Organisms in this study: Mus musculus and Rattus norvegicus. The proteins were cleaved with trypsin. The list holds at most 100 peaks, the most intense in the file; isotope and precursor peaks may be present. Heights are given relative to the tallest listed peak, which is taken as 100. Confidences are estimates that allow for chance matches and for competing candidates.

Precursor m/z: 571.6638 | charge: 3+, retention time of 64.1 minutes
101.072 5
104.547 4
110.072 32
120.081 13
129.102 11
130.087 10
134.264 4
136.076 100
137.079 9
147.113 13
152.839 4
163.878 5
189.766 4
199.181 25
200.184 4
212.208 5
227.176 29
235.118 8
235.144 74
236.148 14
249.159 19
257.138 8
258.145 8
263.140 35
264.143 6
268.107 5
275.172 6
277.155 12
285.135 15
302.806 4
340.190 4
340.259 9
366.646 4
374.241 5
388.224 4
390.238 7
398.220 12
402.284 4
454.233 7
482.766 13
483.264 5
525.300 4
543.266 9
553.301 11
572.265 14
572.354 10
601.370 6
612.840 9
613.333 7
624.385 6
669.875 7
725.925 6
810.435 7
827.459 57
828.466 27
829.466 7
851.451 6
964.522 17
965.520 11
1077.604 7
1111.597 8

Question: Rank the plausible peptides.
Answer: VYIIIFHPELNVQK
ID confidence: 0.99
Runners-up: none close

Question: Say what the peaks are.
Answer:
- imm Q, 101.072
- imm H, 110.072
- imm F, 120.081
- y1-H2O, 129.102
- y1-NH3, 130.087
- imm Y, 136.076
- imm Y 13C, 137.079
- y1, 147.113
- int(II-CO), 199.181
- int(II-CO) 13C, 200.184
- int(II), 227.176
- int(HP), 235.118
- a2, 235.144
- a2 13C, 236.148
- int(YI-CO), 249.159
- y2-NH3, 258.145
- b2, 263.140
- b2 13C, 264.143
- y2, 275.172
- int(YI), 277.155
- int(FH), 285.135
- int(PEL), 340.190
- int(III), 340.259
- y3, 374.241
- int(YII), 390.238
- int(IFH), 398.220
- int(PELN), 454.233
- y8²⁺, 482.766
- y8²⁺ 13C, 483.264
- int(PELNV), 553.301
- y5, 601.370
- y10²⁺, 612.840
- y12²⁺, 725.925
- y7-NH3, 810.435
- y7, 827.459
- y7 13C, 828.466
- y7 13C2, 829.466
- y8, 964.522
- y8 13C, 965.520
- y9, 1111.597

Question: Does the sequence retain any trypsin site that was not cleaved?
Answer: No, none.